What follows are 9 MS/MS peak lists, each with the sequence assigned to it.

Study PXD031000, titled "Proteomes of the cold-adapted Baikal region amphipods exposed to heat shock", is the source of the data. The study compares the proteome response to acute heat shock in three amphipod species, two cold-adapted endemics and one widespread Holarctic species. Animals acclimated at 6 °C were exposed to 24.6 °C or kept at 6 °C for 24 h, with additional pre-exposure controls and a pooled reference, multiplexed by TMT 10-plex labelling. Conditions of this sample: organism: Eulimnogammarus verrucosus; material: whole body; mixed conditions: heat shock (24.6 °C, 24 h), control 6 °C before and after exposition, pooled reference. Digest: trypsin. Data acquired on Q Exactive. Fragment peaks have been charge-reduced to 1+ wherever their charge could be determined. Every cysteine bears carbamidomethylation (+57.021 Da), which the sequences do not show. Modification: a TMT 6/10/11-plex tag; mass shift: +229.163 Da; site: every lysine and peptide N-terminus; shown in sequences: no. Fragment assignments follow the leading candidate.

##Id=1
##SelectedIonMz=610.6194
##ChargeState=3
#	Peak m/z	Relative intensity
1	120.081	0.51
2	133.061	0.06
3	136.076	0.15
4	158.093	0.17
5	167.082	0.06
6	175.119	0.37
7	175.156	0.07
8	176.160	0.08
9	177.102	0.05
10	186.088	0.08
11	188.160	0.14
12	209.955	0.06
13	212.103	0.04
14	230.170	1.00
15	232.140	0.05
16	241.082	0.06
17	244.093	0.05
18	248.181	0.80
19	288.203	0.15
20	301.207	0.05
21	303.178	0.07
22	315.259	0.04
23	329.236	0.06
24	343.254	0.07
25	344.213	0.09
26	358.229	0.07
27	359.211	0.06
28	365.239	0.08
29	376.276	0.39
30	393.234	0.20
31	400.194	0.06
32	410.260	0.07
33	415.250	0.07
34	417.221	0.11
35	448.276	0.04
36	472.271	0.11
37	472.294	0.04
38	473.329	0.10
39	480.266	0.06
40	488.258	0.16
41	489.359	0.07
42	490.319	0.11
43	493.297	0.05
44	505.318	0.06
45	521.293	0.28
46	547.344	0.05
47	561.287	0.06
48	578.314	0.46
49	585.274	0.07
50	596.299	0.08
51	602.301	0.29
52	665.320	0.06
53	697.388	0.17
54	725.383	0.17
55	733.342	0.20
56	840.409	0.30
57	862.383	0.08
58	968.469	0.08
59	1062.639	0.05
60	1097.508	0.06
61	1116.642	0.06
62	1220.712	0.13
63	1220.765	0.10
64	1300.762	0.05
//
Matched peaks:
- 120.081: F immonium
- 136.076: Y immonium
- 158.093: y1-17
- 175.119: y1
- 186.088: int. QG
- 230.170: tag ion
- 232.140: y2
- 244.093: int. DQ
- 303.178: y3
- 365.239: a1
- 393.234: b1
- 400.194: y4-17
- 417.221: y4
- 488.258: y5
- 493.297: a2
- 521.293: b2
- 561.287: b3-17
- 578.314: b3
- 585.274: y6-17
- 602.301: y6
- 697.388: a4
- 725.383: b4
- 733.342: y7
- 840.409: b5
- 862.383: y8
- 968.469: b6
- 1097.508: b7
Call: YQGFDQEMNANAGR, probability 0.99

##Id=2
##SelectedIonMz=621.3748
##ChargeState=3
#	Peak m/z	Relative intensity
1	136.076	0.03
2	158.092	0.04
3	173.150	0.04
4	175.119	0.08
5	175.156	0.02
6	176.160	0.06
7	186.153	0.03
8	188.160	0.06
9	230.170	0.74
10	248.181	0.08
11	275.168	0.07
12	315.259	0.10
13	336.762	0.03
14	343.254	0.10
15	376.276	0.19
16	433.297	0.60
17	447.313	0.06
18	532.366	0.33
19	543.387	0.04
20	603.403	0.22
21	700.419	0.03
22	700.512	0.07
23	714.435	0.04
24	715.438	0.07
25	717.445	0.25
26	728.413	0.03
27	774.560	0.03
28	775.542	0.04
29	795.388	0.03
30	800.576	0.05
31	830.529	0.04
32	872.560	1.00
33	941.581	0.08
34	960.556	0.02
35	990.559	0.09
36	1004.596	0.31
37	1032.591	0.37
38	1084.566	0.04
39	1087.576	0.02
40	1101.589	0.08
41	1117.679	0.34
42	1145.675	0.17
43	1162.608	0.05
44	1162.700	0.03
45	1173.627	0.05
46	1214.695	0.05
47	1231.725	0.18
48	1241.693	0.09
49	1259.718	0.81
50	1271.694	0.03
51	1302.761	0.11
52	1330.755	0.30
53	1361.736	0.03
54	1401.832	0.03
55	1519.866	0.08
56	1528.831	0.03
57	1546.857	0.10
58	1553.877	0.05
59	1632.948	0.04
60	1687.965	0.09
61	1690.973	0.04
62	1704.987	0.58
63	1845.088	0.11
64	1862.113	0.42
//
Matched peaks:
- 230.170: tag ion
- 315.259: a1
- 343.254: b1
- 376.276: y1
- 433.297: y2
- 532.366: y3
- 603.403: y4
- 700.419: y5-17
- 700.512: b2
- 717.445: y5
- 830.529: y6
- 872.560: b4
- 990.559: y7
- 1004.596: a5
- 1032.591: b5
- 1087.576: y8-18
- 1117.679: a6
- 1145.675: b6
- 1162.608: y9
- 1231.725: a7
- 1259.718: b7
- 1302.761: a8
- 1330.755: b8
- 1519.866: y10
- 1862.113: precursor
Call: IKGDCLNAVGK, probability 0.99

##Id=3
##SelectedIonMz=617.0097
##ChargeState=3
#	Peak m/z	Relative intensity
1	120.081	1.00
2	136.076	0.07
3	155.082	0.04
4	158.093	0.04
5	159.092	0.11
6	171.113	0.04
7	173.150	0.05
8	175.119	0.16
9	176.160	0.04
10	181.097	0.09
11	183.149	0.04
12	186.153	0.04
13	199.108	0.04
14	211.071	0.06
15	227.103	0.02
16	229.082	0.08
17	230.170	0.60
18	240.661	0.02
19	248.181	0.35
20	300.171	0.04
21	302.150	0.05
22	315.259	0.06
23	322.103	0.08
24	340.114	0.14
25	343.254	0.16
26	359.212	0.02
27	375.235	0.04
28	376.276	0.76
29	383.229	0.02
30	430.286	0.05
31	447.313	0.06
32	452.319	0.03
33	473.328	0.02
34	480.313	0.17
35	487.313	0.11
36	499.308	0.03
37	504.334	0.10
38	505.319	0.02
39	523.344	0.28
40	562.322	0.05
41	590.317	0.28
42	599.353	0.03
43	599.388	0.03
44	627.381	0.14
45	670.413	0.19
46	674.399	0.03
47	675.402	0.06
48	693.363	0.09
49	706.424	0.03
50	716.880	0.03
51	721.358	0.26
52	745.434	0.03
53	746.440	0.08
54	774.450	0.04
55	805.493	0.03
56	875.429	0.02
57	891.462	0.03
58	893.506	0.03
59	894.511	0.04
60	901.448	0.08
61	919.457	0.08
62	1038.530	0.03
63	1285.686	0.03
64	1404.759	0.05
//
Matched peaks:
- 120.081: F immonium
- 171.113: int. PT-28
- 181.097: int. PT-18
- 199.108: int. PT
- 230.170: tag ion
- 315.259: a1
- 343.254: b1
- 376.276: y1
- 430.286: b2
- 523.344: y2
- 562.322: a3
- 590.317: b3
- 670.413: y3
- 693.363: a4
- 721.358: b4
- 891.462: a6
- 901.448: b6-18
- 919.457: b6
Call: ISCMPTFLFFK, probability 0.99

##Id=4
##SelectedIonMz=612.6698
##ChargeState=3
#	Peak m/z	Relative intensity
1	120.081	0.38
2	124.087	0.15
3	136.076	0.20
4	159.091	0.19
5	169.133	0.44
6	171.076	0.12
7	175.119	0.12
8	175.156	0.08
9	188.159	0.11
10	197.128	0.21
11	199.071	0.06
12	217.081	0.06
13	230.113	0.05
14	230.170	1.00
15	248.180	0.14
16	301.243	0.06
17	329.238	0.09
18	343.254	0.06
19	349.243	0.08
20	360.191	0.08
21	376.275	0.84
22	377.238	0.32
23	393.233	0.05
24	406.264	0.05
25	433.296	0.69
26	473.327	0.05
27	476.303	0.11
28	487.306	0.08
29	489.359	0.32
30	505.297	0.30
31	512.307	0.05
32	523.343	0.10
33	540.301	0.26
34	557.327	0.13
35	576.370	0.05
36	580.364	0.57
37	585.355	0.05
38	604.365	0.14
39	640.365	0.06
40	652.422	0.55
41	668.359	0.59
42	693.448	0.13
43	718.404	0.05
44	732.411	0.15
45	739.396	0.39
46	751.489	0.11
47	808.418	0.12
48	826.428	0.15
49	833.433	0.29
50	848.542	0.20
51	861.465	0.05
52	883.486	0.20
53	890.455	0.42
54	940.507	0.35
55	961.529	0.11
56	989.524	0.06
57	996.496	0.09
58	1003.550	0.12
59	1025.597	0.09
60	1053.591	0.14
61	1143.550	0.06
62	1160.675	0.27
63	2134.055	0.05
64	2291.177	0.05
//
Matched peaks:
- 120.081: F immonium
- 136.076: Y immonium
- 230.170: tag ion
- 349.243: a1
- 376.275: y1
- 377.238: b1
- 433.296: y2
- 512.307: a2
- 540.301: b2
- 580.364: y3
- 640.365: a3
- 668.359: b3
- 693.448: y4
- 739.396: b4
- 808.418: b5-18
- 826.428: b5
- 996.496: b7-18
- 1143.550: b8
Call: FYQASTSELFGK, probability 0.99

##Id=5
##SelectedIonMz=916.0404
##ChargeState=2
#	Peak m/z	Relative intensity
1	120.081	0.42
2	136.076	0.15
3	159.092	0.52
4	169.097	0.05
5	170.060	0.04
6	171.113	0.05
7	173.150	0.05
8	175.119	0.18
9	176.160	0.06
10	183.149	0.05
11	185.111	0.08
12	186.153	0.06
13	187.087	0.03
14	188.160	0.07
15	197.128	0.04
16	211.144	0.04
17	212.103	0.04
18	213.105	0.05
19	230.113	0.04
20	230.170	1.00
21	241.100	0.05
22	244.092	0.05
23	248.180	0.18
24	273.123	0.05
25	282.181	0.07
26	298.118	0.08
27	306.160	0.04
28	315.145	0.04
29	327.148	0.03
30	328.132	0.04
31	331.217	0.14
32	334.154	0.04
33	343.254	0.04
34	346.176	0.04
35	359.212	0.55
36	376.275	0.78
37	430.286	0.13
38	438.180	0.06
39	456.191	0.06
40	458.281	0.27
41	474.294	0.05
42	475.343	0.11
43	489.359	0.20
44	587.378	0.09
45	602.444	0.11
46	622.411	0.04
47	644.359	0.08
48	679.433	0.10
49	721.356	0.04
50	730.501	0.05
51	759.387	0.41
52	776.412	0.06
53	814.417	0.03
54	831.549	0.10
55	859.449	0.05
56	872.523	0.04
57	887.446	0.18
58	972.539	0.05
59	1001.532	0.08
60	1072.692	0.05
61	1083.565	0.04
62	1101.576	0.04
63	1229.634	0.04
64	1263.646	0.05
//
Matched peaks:
- 159.092: W immonium
- 212.103: int. TQ-18
- 230.113: int. TQ
- 230.170: tag ion
- 244.092: int. DQ
- 331.217: a1
- 359.212: b1
- 376.275: y1
- 430.286: a2
- 458.281: b2
- 489.359: y2
- 602.444: y3
- 644.359: b3
- 730.501: y4
- 759.387: b4
- 831.549: y5
- 859.449: a5
- 887.446: b5
- 1072.692: y7
- 1083.565: b7-18
- 1101.576: b7
- 1229.634: b8
Call: EVWDQLTQLLK, probability 0.99

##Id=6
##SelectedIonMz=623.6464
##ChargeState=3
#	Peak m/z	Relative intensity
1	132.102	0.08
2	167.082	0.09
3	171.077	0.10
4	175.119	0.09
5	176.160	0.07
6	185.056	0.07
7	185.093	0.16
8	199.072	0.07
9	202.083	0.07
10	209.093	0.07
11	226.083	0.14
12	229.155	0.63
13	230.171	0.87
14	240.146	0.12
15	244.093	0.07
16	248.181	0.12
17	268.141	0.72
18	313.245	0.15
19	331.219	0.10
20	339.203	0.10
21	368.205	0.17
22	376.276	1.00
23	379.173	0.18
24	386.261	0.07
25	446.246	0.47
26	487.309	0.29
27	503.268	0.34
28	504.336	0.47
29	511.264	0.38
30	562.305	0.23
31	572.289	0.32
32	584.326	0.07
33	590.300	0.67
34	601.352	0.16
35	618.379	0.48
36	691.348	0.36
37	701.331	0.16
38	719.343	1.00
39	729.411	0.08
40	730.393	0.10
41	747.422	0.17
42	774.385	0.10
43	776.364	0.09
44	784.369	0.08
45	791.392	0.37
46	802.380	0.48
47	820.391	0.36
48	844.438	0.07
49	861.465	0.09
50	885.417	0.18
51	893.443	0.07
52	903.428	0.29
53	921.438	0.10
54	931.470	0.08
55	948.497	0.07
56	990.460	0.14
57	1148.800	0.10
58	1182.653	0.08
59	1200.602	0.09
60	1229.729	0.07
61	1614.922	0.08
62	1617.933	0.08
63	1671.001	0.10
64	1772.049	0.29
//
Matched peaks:
- 202.083: int. SN
- 226.083: int. NE-18
- 230.171: tag ion
- 244.093: int. NE
- 331.219: b1
- 376.276: y1
- 446.246: b2
- 487.309: y2-17
- 503.268: b3
- 504.336: y2
- 562.305: a4
- 572.289: b4-18
- 590.300: b4
- 601.352: y3-17
- 618.379: y3
- 691.348: a5
- 701.331: b5-18
- 719.343: b5
- 729.411: y4-18
- 730.393: y4-17
- 747.422: y4
- 802.380: b6-18
- 820.391: b6
- 844.438: y5-17
- 861.465: y5
- 893.443: a7
- 903.428: b7-18
- 921.438: b7
- 931.470: y6-17
- 948.497: y6
- 990.460: b8-18
Call: TDGSETTSNENQK, probability 0.99

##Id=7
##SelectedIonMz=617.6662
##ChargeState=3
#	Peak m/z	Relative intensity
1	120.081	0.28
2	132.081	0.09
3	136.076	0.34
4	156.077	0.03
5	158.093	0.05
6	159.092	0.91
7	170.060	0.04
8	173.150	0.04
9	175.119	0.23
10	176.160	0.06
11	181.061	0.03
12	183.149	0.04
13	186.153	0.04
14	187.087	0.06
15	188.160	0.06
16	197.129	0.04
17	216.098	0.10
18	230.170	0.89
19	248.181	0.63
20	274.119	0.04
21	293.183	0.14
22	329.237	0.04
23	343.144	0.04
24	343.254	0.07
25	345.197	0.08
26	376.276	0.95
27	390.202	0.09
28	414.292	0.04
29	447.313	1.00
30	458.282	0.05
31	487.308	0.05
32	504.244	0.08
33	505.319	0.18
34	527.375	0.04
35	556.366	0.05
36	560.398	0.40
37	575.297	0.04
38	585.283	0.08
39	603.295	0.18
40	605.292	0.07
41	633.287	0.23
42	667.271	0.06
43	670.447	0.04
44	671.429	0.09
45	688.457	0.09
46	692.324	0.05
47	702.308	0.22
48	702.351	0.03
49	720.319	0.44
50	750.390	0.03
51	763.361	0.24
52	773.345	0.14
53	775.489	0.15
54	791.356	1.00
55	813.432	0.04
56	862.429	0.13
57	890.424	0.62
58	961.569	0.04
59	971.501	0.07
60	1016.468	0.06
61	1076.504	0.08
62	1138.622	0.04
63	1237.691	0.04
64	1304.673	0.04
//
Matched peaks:
- 159.092: W immonium
- 216.098: int. SQ
- 230.170: tag ion
- 274.119: int. WS
- 376.276: y1
- 390.202: b1
- 447.313: y2
- 504.244: b2
- 560.398: y3
- 605.292: a3
- 633.287: b3
- 670.447: y4-18
- 671.429: y4-17
- 688.457: y4
- 692.324: a4
- 702.308: b4-18
- 720.319: b4
- 763.361: a5
- 773.345: b5-18
- 775.489: y5
- 791.356: b5
- 862.429: a6
- 890.424: b6
- 961.569: y6
- 1076.504: b7
Call: CNESAVWSQLAK, probability 0.99

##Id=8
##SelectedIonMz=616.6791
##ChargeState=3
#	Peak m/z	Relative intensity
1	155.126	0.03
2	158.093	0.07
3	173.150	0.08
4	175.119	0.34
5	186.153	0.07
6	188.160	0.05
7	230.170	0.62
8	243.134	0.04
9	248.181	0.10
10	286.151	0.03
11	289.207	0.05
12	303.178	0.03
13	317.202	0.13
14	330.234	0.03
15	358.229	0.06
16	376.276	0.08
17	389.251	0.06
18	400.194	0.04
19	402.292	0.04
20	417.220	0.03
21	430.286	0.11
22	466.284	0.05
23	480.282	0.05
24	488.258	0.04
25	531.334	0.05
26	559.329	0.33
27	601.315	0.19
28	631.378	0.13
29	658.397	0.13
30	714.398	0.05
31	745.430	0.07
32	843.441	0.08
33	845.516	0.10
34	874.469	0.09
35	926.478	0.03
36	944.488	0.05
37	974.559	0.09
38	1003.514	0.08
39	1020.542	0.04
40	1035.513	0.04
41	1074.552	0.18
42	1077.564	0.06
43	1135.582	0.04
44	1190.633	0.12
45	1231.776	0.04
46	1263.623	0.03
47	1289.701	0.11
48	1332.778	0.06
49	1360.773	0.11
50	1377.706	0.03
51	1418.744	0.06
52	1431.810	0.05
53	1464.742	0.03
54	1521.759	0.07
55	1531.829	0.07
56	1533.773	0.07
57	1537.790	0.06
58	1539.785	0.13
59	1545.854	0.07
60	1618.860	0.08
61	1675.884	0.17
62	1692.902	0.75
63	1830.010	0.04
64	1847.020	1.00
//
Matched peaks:
- 158.093: y1-17
- 175.119: y1
- 230.170: tag ion
- 286.151: y2-17
- 289.207: a1
- 303.178: y2
- 317.202: b1
- 400.194: y3-17
- 402.292: a2
- 417.220: y3
- 430.286: b2
- 488.258: y4
- 531.334: a3
- 559.329: b3
- 658.397: b4
- 745.430: b5
- 845.516: y5
- 874.469: b6
- 974.559: y6
- 1003.514: b7
- 1190.633: y8
- 1289.701: y9
- 1332.778: a8
- 1360.773: b8
- 1418.744: y10
- 1431.810: b9
- 1531.829: y11
- 1545.854: b10
Call: SLEVSEEKANQR, probability 0.99

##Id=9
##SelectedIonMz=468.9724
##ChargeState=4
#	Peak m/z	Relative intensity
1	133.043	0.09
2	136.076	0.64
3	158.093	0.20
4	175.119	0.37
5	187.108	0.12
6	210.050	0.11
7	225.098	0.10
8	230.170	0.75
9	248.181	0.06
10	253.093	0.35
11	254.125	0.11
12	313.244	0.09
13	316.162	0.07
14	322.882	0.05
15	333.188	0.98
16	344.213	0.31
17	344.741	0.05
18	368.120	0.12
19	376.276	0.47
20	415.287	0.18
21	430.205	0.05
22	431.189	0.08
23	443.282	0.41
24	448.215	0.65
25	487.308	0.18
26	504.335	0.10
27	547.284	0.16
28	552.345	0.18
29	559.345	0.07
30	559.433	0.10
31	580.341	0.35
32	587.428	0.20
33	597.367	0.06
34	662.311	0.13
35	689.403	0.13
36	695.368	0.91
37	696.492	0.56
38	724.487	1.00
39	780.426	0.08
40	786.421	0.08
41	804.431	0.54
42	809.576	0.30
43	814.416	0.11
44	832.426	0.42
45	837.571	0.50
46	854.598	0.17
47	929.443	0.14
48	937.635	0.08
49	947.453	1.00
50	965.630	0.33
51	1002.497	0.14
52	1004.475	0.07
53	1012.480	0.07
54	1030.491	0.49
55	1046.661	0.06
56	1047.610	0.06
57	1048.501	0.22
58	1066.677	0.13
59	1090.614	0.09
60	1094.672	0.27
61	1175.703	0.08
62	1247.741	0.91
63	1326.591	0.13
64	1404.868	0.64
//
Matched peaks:
- 136.076: Y immonium
- 158.093: y1-17
- 175.119: y1
- 225.098: int. HD-28
- 230.170: tag ion
- 253.093: int. HD
- 316.162: y3-17
- 333.188: y3
- 344.213: b1
- 368.120: int. DHD
- 415.287: a2
- 430.205: y4-18
- 431.189: y4-17
- 443.282: b2
- 448.215: y4
- 547.284: y5
- 552.345: a3
- 580.341: b3
- 662.311: y6
- 695.368: b4
- 804.431: a5
- 814.416: b5-18
- 832.426: b5
- 929.443: b6-18
- 947.453: b6
- 1030.491: b7-18
- 1048.501: b7
- 1326.591: b9
Call: NVHDHDTYDVDGTR, probability 0.99